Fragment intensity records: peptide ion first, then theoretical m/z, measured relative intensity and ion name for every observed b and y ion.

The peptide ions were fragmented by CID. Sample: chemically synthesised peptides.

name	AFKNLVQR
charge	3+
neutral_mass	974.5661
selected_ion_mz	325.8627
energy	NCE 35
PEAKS
175.119, 7 <y1>; 201.627, 4 <y3++>; 219.113, 9 <b2>; 258.169, 2 <y4++>; 287.671, 7 <b5++>
303.178, 100 <y2>; 315.190, 15 <y5++>; 337.205, 35 <b6++>; 379.238, 67 <y6++>; 401.235, 4 <b7++>
402.246, 12 <y3>; 452.772, 24 <y7++>; 461.251, 2 <b4>; 515.330, 2 <y4>; 574.335, 16 <b5>

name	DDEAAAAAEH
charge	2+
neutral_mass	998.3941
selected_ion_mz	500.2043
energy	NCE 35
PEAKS
231.061, 22 <b2>; 249.619, 3 <y5++>; 285.119, 2 <y2>; 356.156, 32 <y3>; 360.104, 31 <b3>
385.177, 16 <y8++>; 427.194, 100 <y4>; 431.141, 76 <b4>; 569.268, 96 <y6>; 573.215, 60 <b6>
640.305, 60 <y7>; 644.252, 23 <b7>; 769.348, 34 <y8>; 844.332, 2 <b9>

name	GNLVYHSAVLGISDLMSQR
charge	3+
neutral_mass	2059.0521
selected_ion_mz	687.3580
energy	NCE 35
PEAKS
285.156, 2 <b3>; 303.178, 8 <y2>; 375.184, 14 <y6++>; 384.224, 2 <b4>; 386.193, 1 <b7++>
390.210, 50 <y3>; 418.700, 2 <y7++>; 471.246, 2 <b9++>; 475.242, 6 <y8++>; 503.753, 9 <y9++>
521.250, 43 <y4>; 527.788, 20 <b10++>; 547.287, 5 <b5>; 556.298, 31 <b11++>; 560.295, 11 <y10++>
609.829, 5 <y11++>; 612.840, 36 <b12++>; 634.334, 19 <y5>; 645.348, 4 <y12++>; 656.356, 53 <b13++>
713.870, 18 <b14++>; 749.361, 28 <y6>; 757.393, 4 <y14++>; 770.412, 59 <b15++>; 771.378, 10 <b7>
835.932, 45 <b16++>; 836.393, 100 <y7>; 838.925, 4 <y15++>; 842.416, 4 <b8>; 879.448, 26 <b17++>
888.459, 6 <y16++>; 941.484, 11 <b9>; 943.477, 21 <b18++>; 945.001, 5 <y17++>; 949.477, 7 <y8>
1002.023, 8 <y18++>; 1006.499, 14 <y9>; 1054.568, 10 <b10>; 1111.589, 14 <b11>; 1119.583, 2 <y10>
1224.674, 3 <b12>

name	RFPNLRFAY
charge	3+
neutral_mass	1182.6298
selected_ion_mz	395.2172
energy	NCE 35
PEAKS
182.081, 33 <y1>; 253.118, 3 <y2>; 258.140, 2 <b4++>; 304.177, 2 <b2>; 314.682, 3 <b5++>
335.190, 2 <y5++>; 400.187, 2 <y3>; 466.267, 7 <b7++>; 501.785, 100 <b8++>; 515.273, 6 <b4>
556.288, 8 <y4>; 628.357, 1 <b5>; 669.372, 2 <y5>

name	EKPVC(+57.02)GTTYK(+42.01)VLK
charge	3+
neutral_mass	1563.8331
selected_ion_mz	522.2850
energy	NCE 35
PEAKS
147.113, 1 <y1>; 258.145, 4 <b2>; 260.197, 28 <y2>; 265.189, 3 <y4++>; 307.652, 1 <b5++>
336.163, 1 <b6++>; 346.721, 30 <y5++>; 355.198, 4 <b3>; 359.265, 22 <y3>; 386.687, 24 <b7++>
397.245, 65 <y6++>; 437.210, 33 <b8++>; 447.768, 10 <y7++>; 454.266, 5 <b4>; 476.279, 23 <y8++>
529.371, 40 <y4>; 556.294, 21 <y9++>; 603.795, 11 <b10++>; 614.297, 7 <b5>; 653.329, 28 <b11++>
654.355, 39 <y11++>; 671.318, 4 <b6>; 692.434, 100 <y5>; 709.871, 59 <b12++>; 718.403, 3 <y12++>
772.366, 5 <b7>; 793.482, 74 <y6>; 873.413, 6 <b8>; 894.529, 6 <y7>; 951.551, 9 <y8>
1036.477, 2 <b9>

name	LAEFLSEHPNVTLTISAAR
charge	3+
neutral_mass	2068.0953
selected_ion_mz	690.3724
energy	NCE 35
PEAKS
246.156, 2 <y2>; 259.158, 2 <y5++>; 309.682, 1 <y6++>; 314.171, 7 <b3>; 317.193, 6 <y3>
366.224, 2 <y7++>; 404.225, 18 <y4>; 461.239, 7 <b4>; 464.232, 3 <b8++>; 466.282, 2 <y9++>
512.759, 1 <b9++>; 517.309, 17 <y5>; 523.304, 2 <y10++>; 569.780, 6 <b10++>; 571.830, 8 <y11++>
574.324, 13 <b5>; 618.357, 30 <y6>; 619.314, 21 <b11++>; 640.359, 12 <y12++>; 661.356, 23 <b6>
669.838, 25 <b12++>; 704.881, 9 <y13++>; 726.380, 11 <b13++>; 731.441, 11 <y7>; 748.397, 54 <y14++>
776.904, 9 <b14++>; 790.398, 5 <b7>; 804.939, 46 <y15++>; 832.489, 10 <y8>; 833.446, 9 <b15++>
876.962, 7 <b16++>; 878.473, 61 <y16++>; 912.481, 8 <b17++>; 927.457, 10 <b8>; 931.557, 3 <y9>
942.994, 100 <y17++>; 947.999, 4 <b18++>; 978.513, 12 <y18++>; 1024.510, 1 <b9>; 1045.600, 1 <y10>
1138.553, 2 <b10>; 1142.653, 2 <y11>; 1237.621, 2 <b11>; 1338.669, 2 <b12>; 1451.753, 1 <b13>

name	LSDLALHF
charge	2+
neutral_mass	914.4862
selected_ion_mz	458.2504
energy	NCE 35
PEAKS
166.086, 55 <y1>; 201.123, 39 <b2>; 300.679, 3 <y5++>; 303.145, 16 <y2>; 316.150, 16 <b3>
358.192, 10 <y6++>; 375.711, 45 <b7++>; 401.708, 26 <y7++>; 416.229, 32 <y3>; 429.234, 19 <b4>
487.266, 45 <y4>; 500.271, 19 <b5>; 600.350, 13 <y5>; 613.356, 13 <b6>; 715.377, 100 <y6>
750.414, 39 <b7>; 802.409, 10 <y7>

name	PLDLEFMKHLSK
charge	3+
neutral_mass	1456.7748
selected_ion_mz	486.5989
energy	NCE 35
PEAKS
147.113, 2 <y1>; 211.144, 9 <b2>; 234.145, 5 <y2>; 242.648, 4 <y4++>; 326.171, 11 <b3>
347.229, 5 <y3>; 372.215, 4 <y6++>; 439.255, 6 <b4>; 445.749, 22 <y7++>; 510.271, 4 <y8++>
556.284, 3 <b9++>; 566.813, 16 <y9++>; 568.298, 14 <b5>; 612.383, 13 <y5>; 624.326, 100 <y10++>
656.342, 25 <b11++>; 680.868, 53 <y11++>; 715.366, 5 <b6>; 743.423, 5 <y6>; 846.407, 2 <b7>
890.492, 3 <y7>